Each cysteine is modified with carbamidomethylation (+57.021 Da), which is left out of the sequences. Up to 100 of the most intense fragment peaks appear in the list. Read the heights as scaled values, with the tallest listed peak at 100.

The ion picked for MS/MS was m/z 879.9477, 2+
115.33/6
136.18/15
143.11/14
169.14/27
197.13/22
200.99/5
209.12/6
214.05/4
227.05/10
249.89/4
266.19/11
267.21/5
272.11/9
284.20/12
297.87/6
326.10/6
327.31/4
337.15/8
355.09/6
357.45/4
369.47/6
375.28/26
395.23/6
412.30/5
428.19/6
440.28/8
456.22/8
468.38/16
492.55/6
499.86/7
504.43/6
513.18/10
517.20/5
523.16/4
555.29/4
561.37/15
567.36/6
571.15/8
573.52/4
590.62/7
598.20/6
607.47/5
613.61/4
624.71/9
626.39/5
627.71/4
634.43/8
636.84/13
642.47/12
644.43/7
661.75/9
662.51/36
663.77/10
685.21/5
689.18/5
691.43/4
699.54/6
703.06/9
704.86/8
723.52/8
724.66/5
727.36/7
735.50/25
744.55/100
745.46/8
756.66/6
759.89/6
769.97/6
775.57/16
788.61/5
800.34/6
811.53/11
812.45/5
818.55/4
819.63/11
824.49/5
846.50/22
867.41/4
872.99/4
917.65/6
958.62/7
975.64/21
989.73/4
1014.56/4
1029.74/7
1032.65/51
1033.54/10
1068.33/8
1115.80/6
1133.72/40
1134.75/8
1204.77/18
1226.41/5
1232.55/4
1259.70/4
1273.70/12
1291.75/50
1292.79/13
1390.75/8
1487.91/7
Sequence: AAEPVSATGEALTGESLR
Match confidence: almost certain, 99%
Modifications: none
Error: +0.7 ppm
Residues the ladder does not order: S16-R18
Matched peaks: {"115.33": "a2", "143.11": "b2", "272.11": "b3", "375.28": "y3", "440.28": "a5", "468.38": "b5", "504.43": "y4", "555.29": "b6", "561.37": "y5", "567.36": "y11++", "626.39": "b7", "644.43": "y6-H2O", "662.51": "y6", "699.54": "a8", "735.50": "y15-H2O++", "744.55": "y15++", "775.57": "y7", "846.50": "y8", "958.62": "y9-NH3", "975.64": "y9", "1014.56": "y10-H2O", "1032.65": "y10", "1033.54": "y10 isotope", "1133.72": "y11", "1134.75": "y11 isotope", "1204.77": "y12", "1273.70": "y13-H2O", "1291.75": "y13", "1292.79": "y13 isotope", "1390.75": "y14", "1487.91": "y15"}

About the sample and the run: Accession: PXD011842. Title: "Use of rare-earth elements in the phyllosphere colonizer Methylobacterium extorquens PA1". The analysed material came from Methylorubrum extorquens PA1. Experimental condition: strain: PA1; material: bacterial cells. Digestion protease: trypsin. Instrument: Orbitrap Fusion; fragmentation: HCD. Expect fragment mass errors of up to 0.5 m/z.